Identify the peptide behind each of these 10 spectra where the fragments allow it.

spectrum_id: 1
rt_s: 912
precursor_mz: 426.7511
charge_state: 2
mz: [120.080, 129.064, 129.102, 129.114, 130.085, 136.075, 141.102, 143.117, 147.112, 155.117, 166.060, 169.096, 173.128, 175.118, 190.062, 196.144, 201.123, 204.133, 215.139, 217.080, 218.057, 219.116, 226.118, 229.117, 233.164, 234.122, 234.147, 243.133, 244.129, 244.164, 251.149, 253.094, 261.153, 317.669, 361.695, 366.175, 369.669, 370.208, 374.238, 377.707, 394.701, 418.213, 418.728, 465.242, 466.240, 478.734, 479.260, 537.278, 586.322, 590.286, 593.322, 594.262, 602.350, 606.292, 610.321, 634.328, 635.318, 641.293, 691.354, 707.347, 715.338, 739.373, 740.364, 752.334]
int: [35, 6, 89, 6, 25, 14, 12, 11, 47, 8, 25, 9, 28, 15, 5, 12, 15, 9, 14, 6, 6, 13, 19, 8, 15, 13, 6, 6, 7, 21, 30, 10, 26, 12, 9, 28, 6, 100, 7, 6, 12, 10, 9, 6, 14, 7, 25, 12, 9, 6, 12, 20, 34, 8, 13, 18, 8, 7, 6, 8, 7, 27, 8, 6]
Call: IHDIINK
Estimated probability: 0.95
Peaks accounted for: y1-H2O at 129.102, y1-NH3 at 130.085, y1 at 147.112, y2-NH3 at 244.129, y4 2+ at 244.164, b2 at 251.149, y2 at 261.153, y6-NH3 2+ at 361.695, b3 at 366.175, y6 2+ at 370.208, y3 at 374.238, b4 at 479.260, y5 at 602.350

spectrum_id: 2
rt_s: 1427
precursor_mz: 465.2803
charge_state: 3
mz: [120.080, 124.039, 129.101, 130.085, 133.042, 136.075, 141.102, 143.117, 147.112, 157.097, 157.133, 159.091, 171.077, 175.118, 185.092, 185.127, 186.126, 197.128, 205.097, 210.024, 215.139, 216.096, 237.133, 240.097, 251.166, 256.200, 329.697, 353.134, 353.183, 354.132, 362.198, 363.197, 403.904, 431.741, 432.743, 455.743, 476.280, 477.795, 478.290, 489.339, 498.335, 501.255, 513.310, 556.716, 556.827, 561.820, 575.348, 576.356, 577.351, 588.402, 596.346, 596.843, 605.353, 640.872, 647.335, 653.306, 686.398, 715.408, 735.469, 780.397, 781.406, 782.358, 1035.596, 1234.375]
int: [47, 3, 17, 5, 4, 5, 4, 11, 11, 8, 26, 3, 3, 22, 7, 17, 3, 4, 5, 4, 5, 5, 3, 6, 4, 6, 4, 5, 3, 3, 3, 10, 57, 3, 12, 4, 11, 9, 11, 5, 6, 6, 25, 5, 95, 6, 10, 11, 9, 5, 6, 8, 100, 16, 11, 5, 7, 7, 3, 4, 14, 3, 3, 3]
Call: IAPSATAQRPLLR
Estimated probability: 0.98
Peaks accounted for: internal-PS-CO at 157.097, a2 at 157.133, y1 at 175.118, internal-PS at 185.092, b2 at 185.127, y11 3+ at 403.904, y8 2+ at 477.795, y4 at 498.335, y9 2+ at 513.310, y10 2+ at 556.827, y11-H2O 2+ at 596.346, y11-NH3 2+ at 596.843, y11 2+ at 605.353, y12 2+ at 640.872

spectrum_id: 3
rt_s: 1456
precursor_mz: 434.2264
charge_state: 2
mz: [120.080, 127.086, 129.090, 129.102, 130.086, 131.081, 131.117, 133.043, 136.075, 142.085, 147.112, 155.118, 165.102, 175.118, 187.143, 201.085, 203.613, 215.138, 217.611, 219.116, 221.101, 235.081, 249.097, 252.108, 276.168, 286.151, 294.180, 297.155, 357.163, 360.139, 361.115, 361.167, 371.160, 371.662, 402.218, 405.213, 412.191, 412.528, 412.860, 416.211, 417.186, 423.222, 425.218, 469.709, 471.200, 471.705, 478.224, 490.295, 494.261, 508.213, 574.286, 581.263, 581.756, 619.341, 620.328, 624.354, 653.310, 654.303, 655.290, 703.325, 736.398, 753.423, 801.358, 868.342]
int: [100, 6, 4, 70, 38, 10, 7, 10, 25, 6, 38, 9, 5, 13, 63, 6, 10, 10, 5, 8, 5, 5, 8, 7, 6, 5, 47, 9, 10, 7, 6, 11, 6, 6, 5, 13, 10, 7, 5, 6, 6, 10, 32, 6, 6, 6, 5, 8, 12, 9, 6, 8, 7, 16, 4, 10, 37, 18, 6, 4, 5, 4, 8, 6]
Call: TLTEEFK
Estimated probability: 0.25
Peaks accounted for: imm(F) at 120.080, y1-H2O at 129.102, y1-NH3 at 130.086, y1 at 147.112, a2 at 187.143, b2 at 215.138, y2-H2O at 276.168, y2 at 294.180, internal-TEE at 360.139, y3-H2O at 405.213, y3 at 423.222, precursor-H2O 2+ at 425.218, y5 at 653.310, b6-H2O at 703.325

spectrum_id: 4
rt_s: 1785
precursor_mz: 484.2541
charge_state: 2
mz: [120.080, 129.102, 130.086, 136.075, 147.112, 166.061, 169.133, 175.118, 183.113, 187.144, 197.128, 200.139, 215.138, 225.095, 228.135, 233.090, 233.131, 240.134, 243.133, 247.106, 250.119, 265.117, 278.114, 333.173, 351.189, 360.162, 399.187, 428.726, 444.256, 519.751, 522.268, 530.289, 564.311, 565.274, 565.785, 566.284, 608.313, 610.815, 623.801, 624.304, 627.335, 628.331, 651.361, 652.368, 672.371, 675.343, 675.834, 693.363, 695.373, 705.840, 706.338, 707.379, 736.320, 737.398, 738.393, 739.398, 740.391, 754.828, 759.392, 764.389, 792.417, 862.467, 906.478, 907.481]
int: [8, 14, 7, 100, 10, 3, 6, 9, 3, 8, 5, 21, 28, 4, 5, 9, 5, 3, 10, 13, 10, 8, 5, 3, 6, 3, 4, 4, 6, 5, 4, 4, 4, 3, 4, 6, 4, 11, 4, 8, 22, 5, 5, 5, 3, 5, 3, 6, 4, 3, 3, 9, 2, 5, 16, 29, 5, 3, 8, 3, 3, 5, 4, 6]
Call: unassigned

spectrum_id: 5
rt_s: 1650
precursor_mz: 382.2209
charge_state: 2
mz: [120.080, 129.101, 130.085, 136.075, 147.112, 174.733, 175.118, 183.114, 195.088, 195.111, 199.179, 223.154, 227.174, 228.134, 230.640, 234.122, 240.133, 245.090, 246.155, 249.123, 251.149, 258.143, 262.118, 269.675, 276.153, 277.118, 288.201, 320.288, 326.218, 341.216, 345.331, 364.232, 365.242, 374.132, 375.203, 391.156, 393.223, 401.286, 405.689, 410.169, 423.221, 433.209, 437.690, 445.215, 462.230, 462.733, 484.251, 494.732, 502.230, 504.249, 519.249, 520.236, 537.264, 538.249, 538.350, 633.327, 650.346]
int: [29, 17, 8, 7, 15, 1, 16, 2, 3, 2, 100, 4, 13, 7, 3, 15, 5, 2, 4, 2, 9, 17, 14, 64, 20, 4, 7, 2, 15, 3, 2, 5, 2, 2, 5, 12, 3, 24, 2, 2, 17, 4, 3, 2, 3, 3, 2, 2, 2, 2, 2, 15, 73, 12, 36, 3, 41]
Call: LIGGFEK
Estimated probability: 0.35
Not ruled out: ILGGFEK 0.35
The sequence fits with Ile and with Leu.
Peaks accounted for for the leading candidate: imm(F) at 120.080, y1-H2O at 129.101, y1-NH3 at 130.085, y1 at 147.112, a2 at 199.179, b2 at 227.174, internal-IGG at 228.134, internal-FE-CO at 249.123, y2-H2O at 258.143, internal-GGF at 262.118, y2 at 276.153, internal-FE at 277.118, b4 at 341.216, internal-IGGF at 375.203, internal-GGFE at 391.156, y3 at 423.221, y4-H2O at 462.230, y5-H2O at 519.249, y5-NH3 at 520.236, y5 at 537.264, y6 at 650.346

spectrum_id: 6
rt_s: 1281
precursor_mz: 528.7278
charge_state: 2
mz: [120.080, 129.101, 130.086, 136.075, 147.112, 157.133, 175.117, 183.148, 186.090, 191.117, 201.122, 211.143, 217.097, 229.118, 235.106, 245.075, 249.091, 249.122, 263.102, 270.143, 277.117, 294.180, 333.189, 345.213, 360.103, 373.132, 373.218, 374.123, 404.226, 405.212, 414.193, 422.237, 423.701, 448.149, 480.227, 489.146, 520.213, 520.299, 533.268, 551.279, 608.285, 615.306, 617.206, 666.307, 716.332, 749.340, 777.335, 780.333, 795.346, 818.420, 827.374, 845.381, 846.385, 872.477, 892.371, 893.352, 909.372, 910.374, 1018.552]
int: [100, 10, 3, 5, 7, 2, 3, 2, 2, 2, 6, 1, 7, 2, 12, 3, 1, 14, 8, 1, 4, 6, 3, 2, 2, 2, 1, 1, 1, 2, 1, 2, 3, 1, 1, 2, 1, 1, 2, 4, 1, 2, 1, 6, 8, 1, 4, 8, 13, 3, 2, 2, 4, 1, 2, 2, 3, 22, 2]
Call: FEGDQM[Oxidation]WK
Estimated probability: 0.90
Peaks accounted for: imm(F) at 120.080, y1-H2O at 129.101, y1-NH3 at 130.086, y1 at 147.112, a2 at 249.122, b2 at 277.117, y2 at 333.189, internal-GDQM[Oxidation] at 448.149, y3 at 480.227, precursor-NH3 2+ at 520.213, y4 at 608.285, y6-CH4SO at 716.332, y6 at 780.333, y7-CH4SO at 845.381, y7 at 909.372

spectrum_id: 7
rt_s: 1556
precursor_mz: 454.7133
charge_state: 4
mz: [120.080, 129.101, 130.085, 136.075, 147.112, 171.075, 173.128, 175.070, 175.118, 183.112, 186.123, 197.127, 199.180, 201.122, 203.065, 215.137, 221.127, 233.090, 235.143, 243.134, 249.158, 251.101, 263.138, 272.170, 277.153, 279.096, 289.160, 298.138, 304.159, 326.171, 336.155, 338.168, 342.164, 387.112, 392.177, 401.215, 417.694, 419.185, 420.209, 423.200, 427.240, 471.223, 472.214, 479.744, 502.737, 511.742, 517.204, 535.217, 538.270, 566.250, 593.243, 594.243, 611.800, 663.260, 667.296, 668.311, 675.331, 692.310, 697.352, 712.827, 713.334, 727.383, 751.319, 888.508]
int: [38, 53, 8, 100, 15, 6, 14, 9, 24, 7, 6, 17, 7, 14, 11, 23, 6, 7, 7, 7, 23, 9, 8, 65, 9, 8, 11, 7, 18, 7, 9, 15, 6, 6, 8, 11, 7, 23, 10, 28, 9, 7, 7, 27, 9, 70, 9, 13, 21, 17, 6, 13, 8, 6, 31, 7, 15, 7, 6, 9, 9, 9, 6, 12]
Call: unknown

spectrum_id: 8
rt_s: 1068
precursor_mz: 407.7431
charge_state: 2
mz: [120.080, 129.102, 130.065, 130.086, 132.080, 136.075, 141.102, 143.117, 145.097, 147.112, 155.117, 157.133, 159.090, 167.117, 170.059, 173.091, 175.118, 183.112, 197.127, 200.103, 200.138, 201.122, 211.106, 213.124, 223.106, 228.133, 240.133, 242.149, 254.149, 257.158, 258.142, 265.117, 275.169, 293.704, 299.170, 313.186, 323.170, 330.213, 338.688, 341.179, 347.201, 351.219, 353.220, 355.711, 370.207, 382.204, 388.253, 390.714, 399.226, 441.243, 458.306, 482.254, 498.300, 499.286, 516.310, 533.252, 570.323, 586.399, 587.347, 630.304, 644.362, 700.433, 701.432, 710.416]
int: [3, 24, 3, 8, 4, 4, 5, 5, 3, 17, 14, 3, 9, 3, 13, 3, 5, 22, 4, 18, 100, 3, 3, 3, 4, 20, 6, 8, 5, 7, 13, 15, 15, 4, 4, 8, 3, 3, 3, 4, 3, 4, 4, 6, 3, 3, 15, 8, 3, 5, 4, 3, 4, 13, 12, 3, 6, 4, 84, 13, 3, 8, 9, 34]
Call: NLAQLQK
Estimated probability: 0.95
Peaks accounted for: y1-H2O at 129.102, y1-NH3 at 130.086, y1 at 147.112, internal-AQ at 200.103, a2 at 200.138, b2-NH3 at 211.106, b2 at 228.133, internal-QL at 242.149, y2-H2O at 257.158, y2-NH3 at 258.142, y2 at 275.169, b3 at 299.170, internal-LAQ at 313.186, internal-QLQ at 370.207, y3 at 388.253, precursor-NH3 2+ at 399.226, internal-AQLQ at 441.243, y4-H2O at 498.300, y4-NH3 at 499.286, y4 at 516.310, y5-NH3 at 570.323, y5 at 587.347, y6 at 700.433

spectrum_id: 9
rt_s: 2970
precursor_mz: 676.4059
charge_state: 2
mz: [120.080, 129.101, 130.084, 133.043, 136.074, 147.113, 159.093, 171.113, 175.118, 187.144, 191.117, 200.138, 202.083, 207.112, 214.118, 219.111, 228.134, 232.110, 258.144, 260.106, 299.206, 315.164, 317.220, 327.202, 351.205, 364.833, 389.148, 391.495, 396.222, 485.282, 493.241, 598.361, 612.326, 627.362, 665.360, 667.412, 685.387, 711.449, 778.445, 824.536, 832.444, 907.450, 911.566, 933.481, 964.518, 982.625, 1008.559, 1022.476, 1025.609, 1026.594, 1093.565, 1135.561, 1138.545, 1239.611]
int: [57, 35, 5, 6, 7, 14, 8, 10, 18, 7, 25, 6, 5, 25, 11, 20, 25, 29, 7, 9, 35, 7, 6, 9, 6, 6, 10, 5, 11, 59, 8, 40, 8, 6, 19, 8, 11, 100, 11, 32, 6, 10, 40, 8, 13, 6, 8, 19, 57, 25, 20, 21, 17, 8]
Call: unknown

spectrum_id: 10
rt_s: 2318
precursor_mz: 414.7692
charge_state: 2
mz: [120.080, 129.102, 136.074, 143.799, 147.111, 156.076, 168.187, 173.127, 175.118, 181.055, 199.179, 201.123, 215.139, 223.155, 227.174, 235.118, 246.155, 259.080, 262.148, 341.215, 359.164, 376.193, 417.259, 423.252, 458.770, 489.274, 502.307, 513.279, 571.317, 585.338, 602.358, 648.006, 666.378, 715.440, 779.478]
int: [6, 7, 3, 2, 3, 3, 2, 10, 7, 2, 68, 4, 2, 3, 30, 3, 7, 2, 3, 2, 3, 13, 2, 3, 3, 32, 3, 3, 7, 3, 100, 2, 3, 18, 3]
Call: LLLLNSR
Estimated probability: 0.95
Peaks accounted for: y1 at 175.118, a2 at 199.179, b2 at 227.174, y2 at 262.148, internal-LLN at 341.215, y3-NH3 at 359.164, y3 at 376.193, y4 at 489.274, y5-NH3 at 585.338, y5 at 602.358, y6 at 715.440

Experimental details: Sample: Caenorhabditis elegans. Conditions of this sample: material: embryos; treatment: heat stress (26 °C); extract: GFP-Trap immunoprecipitation. Enzymatic digestion was performed using trypsin. Run on Orbitrap Exploris 480, fragmented with HCD.